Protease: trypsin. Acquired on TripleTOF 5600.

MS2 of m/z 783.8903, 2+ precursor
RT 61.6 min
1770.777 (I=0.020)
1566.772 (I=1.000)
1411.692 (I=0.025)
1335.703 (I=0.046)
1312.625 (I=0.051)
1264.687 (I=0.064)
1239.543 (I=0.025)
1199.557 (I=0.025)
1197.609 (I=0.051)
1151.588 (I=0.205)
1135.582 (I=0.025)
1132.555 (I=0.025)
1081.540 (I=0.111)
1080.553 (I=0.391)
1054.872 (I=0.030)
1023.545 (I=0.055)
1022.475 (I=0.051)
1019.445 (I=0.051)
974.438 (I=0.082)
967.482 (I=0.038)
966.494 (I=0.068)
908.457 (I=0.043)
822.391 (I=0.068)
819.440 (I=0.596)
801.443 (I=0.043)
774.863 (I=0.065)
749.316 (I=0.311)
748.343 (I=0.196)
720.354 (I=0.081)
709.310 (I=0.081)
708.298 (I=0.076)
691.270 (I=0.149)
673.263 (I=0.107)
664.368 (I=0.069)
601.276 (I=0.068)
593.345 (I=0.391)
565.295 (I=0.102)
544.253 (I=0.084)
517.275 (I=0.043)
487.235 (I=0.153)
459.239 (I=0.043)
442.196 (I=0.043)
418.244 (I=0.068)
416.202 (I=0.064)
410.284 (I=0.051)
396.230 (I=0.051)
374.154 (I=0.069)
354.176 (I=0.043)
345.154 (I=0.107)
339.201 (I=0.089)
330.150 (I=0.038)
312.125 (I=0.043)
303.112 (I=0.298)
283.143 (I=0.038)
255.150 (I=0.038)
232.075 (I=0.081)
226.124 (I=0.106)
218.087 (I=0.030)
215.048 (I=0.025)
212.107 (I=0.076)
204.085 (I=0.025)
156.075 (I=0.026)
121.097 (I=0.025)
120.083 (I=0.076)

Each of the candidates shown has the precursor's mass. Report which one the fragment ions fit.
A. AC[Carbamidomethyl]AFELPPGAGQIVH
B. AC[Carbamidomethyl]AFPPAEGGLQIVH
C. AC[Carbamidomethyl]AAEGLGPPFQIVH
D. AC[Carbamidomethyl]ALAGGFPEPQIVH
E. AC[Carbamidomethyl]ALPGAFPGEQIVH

D = AC[Carbamidomethyl]ALAGGFPEPQIVH.

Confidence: 99%
Ions assigned: 120.083 imm F | 156.075 y1 | 232.075 b2 | 255.150 y2 | 303.112 b3 | 339.201 int(PQI) | 416.202 b4 | 459.239 a5 | 487.235 b5 | 544.253 b6 | 565.295 int(PEPQI) | 593.345 y5 | 601.276 b7 | 664.368 int(PEPQIV) | 720.354 a8 | 748.343 b8 | 819.440 y7 | 966.494 y8 | 974.438 b10 | 1023.545 y9 | 1080.553 y10 | 1151.588 y11 | 1199.557 b12 | 1264.687 y12 | 1312.625 b13 | 1335.703 y13 | 1411.692 b14 | 1566.772 precursor